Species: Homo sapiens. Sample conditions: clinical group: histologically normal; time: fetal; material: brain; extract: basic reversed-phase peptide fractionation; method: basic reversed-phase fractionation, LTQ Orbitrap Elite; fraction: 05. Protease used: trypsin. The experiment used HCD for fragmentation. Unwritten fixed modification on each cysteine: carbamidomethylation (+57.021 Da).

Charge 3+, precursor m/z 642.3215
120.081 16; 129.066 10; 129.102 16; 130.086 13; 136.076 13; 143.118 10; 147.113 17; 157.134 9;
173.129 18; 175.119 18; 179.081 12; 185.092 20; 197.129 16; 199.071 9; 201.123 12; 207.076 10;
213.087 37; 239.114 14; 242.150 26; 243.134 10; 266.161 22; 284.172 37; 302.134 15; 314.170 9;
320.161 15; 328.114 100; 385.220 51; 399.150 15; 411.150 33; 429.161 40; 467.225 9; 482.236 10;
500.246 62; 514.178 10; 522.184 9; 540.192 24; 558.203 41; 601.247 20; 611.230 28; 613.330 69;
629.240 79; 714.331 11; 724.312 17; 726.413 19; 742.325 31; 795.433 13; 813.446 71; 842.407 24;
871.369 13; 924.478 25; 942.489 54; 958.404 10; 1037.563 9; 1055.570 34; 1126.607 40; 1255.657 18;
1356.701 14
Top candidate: GALPDDTEALQ[+0.9840]SLIDTHK (confidence 99%)
PTMs: deamidation on Q11
Calculated mass: 1923.9426 Da
Precursor error: +0.1 ppm
Precursor neutral mass: 1923.943 Da
Residues whose order the peaks leave open: G1-A2, P4-D6
Annotated peaks:
ion	m/z
y1	147.113
y2	284.172
y3	385.220
y4	500.246
y5	613.330
y6	726.413
y7	813.446
y8	942.489
y9	1055.570
y10	1126.607
y11	1255.657
y12	1356.701
y15++	842.407
b2	129.066
b3	242.150
y1-H2O	129.102
y1-NH3	130.086
y2-H2O	266.161
y4-H2O	482.236
y7-H2O	795.433
y8-H2O	924.478
y9-H2O	1037.563
SL-CO internal	173.129
PD-CO internal	185.092
SL internal	201.123
PD internal	213.087
TH internal	239.114
LQ[+0.9840] internal	243.134
TEA internal	302.134
EAL internal	314.170
PDD internal	328.114
PDDT internal	429.161
IDTH internal	467.225
PDDTE internal	558.203
PDDTEA internal	629.240